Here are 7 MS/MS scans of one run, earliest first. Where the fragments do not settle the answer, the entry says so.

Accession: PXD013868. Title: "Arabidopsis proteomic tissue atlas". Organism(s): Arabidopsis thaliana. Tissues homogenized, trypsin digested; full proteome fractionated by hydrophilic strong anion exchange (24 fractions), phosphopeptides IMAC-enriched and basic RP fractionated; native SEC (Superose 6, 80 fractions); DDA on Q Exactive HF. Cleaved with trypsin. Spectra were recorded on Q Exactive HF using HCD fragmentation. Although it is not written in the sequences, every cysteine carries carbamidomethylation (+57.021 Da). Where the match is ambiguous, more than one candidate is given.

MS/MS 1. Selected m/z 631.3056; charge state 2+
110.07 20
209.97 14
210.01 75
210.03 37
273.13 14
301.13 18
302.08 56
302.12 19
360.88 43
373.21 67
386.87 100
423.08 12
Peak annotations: H immonium (110.07); a(2) (273.13); b(2) (301.13); y(3) (373.21)
ID: HYSTGETIPEK
Confidence in the match: 45%
Neutral mass: 1260.597 Da

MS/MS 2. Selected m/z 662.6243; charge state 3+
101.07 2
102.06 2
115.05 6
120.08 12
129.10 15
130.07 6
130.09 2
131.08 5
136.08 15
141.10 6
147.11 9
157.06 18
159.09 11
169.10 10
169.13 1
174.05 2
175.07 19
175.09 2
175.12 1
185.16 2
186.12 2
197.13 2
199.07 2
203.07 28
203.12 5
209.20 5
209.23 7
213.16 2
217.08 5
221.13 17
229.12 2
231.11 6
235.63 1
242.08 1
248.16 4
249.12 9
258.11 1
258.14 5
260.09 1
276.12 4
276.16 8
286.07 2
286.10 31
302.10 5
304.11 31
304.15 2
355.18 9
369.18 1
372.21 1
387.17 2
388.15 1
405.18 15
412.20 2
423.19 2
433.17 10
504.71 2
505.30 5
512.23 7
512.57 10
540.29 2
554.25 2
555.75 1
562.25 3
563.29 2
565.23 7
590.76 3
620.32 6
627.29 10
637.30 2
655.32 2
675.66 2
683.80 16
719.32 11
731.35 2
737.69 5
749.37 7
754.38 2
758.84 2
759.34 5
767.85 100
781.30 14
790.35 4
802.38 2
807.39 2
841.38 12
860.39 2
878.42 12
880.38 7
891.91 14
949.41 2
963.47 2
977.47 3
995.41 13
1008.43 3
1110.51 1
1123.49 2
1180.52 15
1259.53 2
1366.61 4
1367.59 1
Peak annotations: no assignments
ID: no reliable match
Neutral mass: 1984.851 Da

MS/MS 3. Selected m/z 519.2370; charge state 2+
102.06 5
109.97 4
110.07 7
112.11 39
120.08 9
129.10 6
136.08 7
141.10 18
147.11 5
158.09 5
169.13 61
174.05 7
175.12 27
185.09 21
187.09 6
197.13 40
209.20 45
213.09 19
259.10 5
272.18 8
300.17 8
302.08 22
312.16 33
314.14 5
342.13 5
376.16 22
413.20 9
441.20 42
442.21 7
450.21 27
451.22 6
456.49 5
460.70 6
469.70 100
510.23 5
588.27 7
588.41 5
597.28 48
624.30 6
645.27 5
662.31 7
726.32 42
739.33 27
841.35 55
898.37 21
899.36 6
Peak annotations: no assignments
ID: unidentified
Neutral mass: 1036.459 Da

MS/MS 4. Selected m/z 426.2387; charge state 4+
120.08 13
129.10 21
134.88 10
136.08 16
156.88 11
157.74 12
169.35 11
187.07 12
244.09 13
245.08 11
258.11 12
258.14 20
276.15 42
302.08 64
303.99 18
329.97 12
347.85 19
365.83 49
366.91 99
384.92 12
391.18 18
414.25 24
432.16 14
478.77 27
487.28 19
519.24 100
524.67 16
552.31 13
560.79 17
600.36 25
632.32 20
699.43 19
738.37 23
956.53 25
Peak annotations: y(1)-H2O (129.10); int AD (187.07); int GAD (244.09); int DE (245.08); int QE (258.11); y(2)-H2O (258.14); y(2) (276.15); y(3) (391.18); b(7)++ (414.25); b(8)++ (478.77); b(4) (487.28); y(5) (519.24); b(5) (600.36); y(6) (632.32); b(6) (699.43); b(8) (956.53)
ID: IVHHIVQELLGADEK with an M+1 precursor
Confidence in the match: 90%
Bonds covered: 9 of 14
Neutral mass: 1700.926 Da (M+1 peak)

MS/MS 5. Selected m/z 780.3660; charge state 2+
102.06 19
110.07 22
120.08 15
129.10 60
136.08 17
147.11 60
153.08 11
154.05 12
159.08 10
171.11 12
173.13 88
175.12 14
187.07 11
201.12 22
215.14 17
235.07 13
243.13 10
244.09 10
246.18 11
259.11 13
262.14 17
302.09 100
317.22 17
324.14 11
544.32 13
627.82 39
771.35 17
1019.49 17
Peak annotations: no assignments
ID: unassigned
Neutral mass: 1558.717 Da

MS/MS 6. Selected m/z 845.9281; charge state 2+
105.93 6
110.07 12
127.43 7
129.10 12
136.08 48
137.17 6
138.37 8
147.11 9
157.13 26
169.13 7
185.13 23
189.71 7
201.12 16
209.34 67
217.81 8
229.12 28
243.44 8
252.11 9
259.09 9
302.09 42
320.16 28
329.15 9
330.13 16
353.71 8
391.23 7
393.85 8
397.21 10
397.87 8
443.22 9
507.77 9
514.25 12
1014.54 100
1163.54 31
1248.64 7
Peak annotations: y(1)-H2O (129.10); Y immonium (136.08); y(1) (147.11); a(2) (157.13); b(2) (185.13); int EEA (330.13); b(4) (443.22); y(9)++ (507.77); b(5) (514.25); y(9) (1014.54); y(11) (1248.64)
ID: AIEEAYPGTIQELEK
Confidence in the match: 75%
Neutral mass: 1689.842 Da

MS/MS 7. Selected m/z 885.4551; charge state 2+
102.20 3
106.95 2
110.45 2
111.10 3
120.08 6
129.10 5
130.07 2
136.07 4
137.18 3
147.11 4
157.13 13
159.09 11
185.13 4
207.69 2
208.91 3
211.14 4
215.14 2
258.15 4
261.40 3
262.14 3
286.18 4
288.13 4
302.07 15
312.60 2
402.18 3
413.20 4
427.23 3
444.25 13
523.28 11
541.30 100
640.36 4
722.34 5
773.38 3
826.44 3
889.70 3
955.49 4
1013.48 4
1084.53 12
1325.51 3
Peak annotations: y(1)-H2O (129.10); y(1) (147.11); a(2) (157.13); W immonium (159.09); b(2) (185.13); int LT (215.14); y(2)-H2O (258.15); b(3) (286.18); int TW (288.13); int TWN (402.18); y(4)-NH3 (427.23); y(4) (444.25); y(5)-H2O (523.28); y(5) (541.30); y(6) (640.36); y(7) (826.44); y(8) (955.49); y(9) (1084.53)
ID: ALTWNVEEWVPPAEK with an M+1 precursor
Confidence in the match: 90%
Bonds covered: 9 of 14
Neutral mass: 1768.896 Da (M+1 peak)